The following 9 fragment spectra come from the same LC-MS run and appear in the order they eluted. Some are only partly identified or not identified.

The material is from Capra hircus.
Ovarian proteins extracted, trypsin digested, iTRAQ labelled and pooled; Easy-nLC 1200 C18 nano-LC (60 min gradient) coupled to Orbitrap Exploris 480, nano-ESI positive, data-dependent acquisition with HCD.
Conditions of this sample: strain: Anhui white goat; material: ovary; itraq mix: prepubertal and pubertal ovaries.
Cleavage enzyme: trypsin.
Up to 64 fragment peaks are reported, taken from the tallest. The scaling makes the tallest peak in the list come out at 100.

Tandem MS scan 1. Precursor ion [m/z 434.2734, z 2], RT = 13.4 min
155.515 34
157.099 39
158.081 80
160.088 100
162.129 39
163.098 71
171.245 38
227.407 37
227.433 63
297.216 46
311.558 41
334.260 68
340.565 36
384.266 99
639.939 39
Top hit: unassigned

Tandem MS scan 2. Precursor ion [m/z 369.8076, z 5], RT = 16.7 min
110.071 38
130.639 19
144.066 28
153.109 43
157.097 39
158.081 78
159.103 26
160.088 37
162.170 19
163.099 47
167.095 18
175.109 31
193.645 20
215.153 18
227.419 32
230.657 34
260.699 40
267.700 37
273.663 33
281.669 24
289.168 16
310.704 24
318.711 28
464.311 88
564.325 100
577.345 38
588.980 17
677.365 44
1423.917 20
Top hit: not identified

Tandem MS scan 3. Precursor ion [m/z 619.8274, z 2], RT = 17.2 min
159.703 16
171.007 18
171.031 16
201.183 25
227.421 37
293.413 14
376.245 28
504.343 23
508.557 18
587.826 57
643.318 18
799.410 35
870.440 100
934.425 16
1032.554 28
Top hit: no reliable match

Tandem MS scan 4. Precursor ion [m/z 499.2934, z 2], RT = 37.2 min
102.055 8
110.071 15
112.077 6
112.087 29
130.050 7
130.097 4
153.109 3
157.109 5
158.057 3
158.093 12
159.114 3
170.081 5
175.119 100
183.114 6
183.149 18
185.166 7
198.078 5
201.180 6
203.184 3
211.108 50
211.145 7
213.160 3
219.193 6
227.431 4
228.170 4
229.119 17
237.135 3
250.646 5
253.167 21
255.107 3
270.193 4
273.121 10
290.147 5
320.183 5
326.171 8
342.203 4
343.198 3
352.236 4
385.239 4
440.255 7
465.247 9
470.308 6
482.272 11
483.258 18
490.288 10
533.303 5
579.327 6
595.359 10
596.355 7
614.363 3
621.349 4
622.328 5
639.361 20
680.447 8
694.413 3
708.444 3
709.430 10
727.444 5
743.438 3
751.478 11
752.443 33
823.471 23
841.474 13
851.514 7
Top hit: [+42.0106]-SVLRPLDR
ID confidence: 0.90
Mass error: +0.6 ppm
Ions assigned:
mz,ion
175.119,y1
290.147,y2
250.646,y4++
385.239,y6++
130.050,b1
229.119,b2
342.203,b3
595.359,b5
708.444,b6
823.471,b7
157.109,y1-H2O
158.093,y1-NH3
273.121,y2-NH3
482.272,y4-H2O
483.258,y4-NH3
639.361,y5-NH3
320.183,y5-NH3++
752.443,y6-NH3
851.514,y7-NH3
211.108,b2-H2O
102.055,a1
680.447,a6
490.288,p-H2O++
183.149,internal PL-CO
185.166,internal VL-CO
211.145,internal PL
213.160,internal VL
270.193,internal LR
326.171,internal PLD
112.087,immonium R-NH3

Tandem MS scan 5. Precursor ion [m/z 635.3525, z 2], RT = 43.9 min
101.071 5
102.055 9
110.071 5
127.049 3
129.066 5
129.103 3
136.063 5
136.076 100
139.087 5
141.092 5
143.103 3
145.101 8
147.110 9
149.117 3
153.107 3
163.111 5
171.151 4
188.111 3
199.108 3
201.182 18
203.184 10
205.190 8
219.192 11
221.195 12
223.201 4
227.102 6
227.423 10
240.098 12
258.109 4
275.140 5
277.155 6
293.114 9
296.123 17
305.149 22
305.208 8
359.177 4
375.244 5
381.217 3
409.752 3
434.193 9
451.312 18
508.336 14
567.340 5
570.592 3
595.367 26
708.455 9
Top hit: unassigned

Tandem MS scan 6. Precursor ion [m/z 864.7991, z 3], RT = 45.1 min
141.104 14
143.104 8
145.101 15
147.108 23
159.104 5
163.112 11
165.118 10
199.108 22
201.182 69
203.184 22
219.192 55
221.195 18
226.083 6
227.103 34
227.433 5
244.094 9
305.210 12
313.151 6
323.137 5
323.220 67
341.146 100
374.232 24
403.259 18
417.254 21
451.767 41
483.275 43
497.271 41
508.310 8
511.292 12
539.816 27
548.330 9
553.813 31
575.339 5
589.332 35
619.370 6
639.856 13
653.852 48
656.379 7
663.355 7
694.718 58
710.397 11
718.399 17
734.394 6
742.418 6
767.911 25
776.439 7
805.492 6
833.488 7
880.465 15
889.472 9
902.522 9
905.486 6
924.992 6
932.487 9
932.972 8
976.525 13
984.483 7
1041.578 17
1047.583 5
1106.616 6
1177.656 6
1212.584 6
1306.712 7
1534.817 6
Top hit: not identified

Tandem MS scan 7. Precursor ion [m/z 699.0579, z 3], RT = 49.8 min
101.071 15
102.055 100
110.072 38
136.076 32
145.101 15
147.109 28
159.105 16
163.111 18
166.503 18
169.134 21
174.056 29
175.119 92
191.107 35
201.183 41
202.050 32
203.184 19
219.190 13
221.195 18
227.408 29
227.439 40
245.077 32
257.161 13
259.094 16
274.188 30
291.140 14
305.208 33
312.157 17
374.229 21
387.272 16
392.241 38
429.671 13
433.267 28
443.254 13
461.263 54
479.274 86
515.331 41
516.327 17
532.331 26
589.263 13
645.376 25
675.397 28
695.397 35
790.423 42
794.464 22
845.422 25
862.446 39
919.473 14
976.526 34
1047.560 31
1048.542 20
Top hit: none found

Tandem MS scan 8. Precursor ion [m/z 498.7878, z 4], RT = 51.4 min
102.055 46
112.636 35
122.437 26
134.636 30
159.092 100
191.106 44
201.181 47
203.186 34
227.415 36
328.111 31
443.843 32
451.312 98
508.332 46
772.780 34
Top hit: not identified

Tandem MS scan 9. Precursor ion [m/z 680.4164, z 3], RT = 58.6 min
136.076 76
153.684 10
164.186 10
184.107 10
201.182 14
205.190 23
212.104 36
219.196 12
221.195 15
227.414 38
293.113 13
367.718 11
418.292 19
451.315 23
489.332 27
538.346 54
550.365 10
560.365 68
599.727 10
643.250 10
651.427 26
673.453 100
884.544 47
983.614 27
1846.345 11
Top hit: [+304.2054]-LAALPNVYELISK[+304.2054]
ID confidence: 0.99
Mass error: -0.7 ppm
Ions assigned:
mz,ion
451.315,y1
538.346,y2
651.427,y3
418.292,b1
489.332,b2
560.365,b3
673.453,b4
884.544,b6
983.614,b7
293.113,internal YE
136.076,immonium Y